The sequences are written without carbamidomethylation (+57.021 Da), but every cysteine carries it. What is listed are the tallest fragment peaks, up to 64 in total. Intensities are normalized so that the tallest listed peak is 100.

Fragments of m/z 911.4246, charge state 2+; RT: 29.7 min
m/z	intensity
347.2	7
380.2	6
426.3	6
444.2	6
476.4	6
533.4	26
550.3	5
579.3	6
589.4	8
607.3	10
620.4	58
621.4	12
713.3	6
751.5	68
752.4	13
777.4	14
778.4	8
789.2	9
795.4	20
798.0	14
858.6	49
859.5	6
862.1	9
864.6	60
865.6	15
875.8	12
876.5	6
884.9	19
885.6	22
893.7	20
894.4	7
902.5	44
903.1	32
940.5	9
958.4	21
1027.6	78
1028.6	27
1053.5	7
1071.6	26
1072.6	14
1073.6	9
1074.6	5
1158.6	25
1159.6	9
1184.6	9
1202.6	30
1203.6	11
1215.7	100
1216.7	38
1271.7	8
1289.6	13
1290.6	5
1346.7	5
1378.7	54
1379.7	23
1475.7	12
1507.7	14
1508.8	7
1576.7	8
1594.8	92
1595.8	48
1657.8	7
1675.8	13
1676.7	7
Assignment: VQSEYGMYLMSGETVK
ID confidence: 99%
Modifications: none; Calculated monoisotopic mass: 1820.8325 Da; Precursor neutral mass: 1820.835 Da
Marked peaks: y3 = 347.2; b4-H2O = 426.3; b4 = 444.2; y4 = 476.4; y5 = 533.4; a5 = 579.3; b5-H2O = 589.4; b5 = 607.3; y6 = 620.4; y6 isotope = 621.4; y7 = 751.5; y7 isotope = 752.4; b7-H2O = 777.4; b7 = 795.4; y14²⁺ = 798.0; y15²⁺ = 862.1; y8 = 864.6; y8 isotope = 865.6; prec-H2O²⁺ = 902.5; b8-H2O = 940.5; b8 = 958.4; y9 = 1027.6; y9 isotope = 1028.6; b9-H2O = 1053.5; b9 = 1071.6; b9 isotope = 1072.6; y10 = 1158.6; y10 isotope = 1159.6; b10-H2O = 1184.6; b10 = 1202.6; b10 isotope = 1203.6; y11 = 1215.7; y11 isotope = 1216.7; b11-H2O = 1271.7; b11 = 1289.6; b11 isotope = 1290.6; b12 = 1346.7; y12 = 1378.7; y12 isotope = 1379.7; b13 = 1475.7; y13 = 1507.7; y13 isotope = 1508.8; y14 = 1594.8; y14 isotope = 1595.8; b15-H2O = 1657.8; b15 = 1675.8; b15 isotope = 1676.7

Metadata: The sample was sourced from Eubacterium limosum. Conditions of this sample: strain: ATCC 8486; material: cells; medium: defined medium with 50 mM proline betaine; treatment: growth substrate proline betaine. Digestion of the proteins employed trypsin. The instrument in this experiment was Orbitrap Fusion. Fragment m/z values are accurate only to about 0.5.